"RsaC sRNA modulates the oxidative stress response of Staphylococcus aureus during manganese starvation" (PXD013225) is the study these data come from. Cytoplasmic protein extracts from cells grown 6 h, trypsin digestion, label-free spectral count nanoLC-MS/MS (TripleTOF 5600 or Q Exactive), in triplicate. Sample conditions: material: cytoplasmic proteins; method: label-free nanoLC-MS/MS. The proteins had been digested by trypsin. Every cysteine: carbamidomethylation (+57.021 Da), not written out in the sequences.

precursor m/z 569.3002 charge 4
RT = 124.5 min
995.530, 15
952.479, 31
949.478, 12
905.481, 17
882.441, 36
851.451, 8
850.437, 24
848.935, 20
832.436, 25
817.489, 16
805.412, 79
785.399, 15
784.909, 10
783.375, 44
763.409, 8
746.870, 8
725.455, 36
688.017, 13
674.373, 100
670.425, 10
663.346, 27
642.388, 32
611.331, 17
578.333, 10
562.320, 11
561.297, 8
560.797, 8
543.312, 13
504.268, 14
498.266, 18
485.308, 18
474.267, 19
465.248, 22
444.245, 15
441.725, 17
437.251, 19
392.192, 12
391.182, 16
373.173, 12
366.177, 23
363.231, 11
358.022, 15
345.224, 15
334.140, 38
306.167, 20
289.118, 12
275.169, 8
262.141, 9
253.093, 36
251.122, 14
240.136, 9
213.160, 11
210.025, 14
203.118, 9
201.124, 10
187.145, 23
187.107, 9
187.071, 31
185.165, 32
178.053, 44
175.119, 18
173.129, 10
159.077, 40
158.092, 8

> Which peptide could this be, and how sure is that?
VIDHIGAGSVSDKLVGDHEAVR (prob. 0.99)

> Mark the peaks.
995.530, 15 y9
952.479, 31 ?
949.478, 12 ?
905.481, 17 y18++
882.441, 36 y8
851.451, 8 ?
850.437, 24 b9
848.935, 20 y17++
832.436, 25 b17++
817.489, 16 ?
805.412, 79 ?
785.399, 15 ?
784.909, 10 y15++
783.375, 44 y7
763.409, 8 b8
746.870, 8 ?
725.455, 36 ?
688.017, 13 y20+++
674.373, 100 ?
670.425, 10 ?
663.346, 27 y12++
642.388, 32 ?
611.331, 17 y5
578.333, 10 b5
562.320, 11 y10++
561.297, 8 ?
560.797, 8 ?
543.312, 13 ?
504.268, 14 ?
498.266, 18 y9++
485.308, 18 ?
474.267, 19 y4
465.248, 22 b4
444.245, 15 SDKL internal
441.725, 17 y8++
437.251, 19 a4
392.192, 12 y7++
391.182, 16 ?
373.173, 12 ?
366.177, 23 IDH internal
363.231, 11 ?
358.022, 15 ?
345.224, 15 y3
334.140, 38 ?
306.167, 20 y5++
289.118, 12 ?
275.169, 8 ?
262.141, 9 ?
253.093, 36 ?
251.122, 14 ?
240.136, 9 ?
213.160, 11 b2
210.025, 14 ?
203.118, 9 ?
201.124, 10 ?
187.145, 23 ?
187.107, 9 ?
187.071, 31 ?
185.165, 32 a2
178.053, 44 ?
175.119, 18 y1
173.129, 10 ?
159.077, 40 ?
158.092, 8 y1-NH3